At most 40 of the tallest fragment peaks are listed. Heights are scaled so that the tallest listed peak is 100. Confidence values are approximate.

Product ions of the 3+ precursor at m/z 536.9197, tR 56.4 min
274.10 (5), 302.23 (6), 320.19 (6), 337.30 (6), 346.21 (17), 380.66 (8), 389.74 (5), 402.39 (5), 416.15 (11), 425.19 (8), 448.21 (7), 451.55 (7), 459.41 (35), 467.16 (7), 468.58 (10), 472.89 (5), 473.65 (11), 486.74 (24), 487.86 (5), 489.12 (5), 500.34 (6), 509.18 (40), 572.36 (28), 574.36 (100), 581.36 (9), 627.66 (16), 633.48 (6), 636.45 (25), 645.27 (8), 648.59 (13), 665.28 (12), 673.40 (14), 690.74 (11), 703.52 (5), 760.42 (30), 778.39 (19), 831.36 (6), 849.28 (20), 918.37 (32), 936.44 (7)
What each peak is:
- y3, 346.21
- y4, 459.41
- y5, 574.36
- y6, 673.40
- y6(2+), 337.30
- y7, 760.42
- y9(2+), 472.89
- y11(2+), 581.36
- y12(2+), 645.27
- b3, 320.19
- b4, 448.21
- b6, 665.28
- b7, 778.39
- b7(2+), 389.74
- b8, 849.28
- b8(2+), 425.19
- b9, 936.44
- b9(2+), 468.58
- y11-H2O(2+), 572.36
- y12-H2O(2+), 636.45
- b3-H2O, 302.23
- b9-H2O, 918.37
- b10-H2O(2+), 509.18
- y7(2+) or b7-H2O(2+), 380.66
- y8(2+) or b8-H2O(2+), 416.15
Top hit: DGFQGC(cam)LASVDLNGR
Reliability: firm, 99%
Could also be: none found
Modified residues: carbamidomethylation on C6
Elemental formula: C66H105N21O24S
Cleavages seen: 9 of 14
Measured neutral mass: 1607.737 Da

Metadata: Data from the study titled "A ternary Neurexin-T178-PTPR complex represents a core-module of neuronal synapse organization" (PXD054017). The study covers Mus musculus and Rattus norvegicus. Experimental condition: material: brain membrane fraction; treatment: affinity purification with anti-NRX3; method: Orbitrap Elite, CID top10. Peptides were generated by digestion with trypsin. The fragment scans are low resolution (about ±0.5 m/z).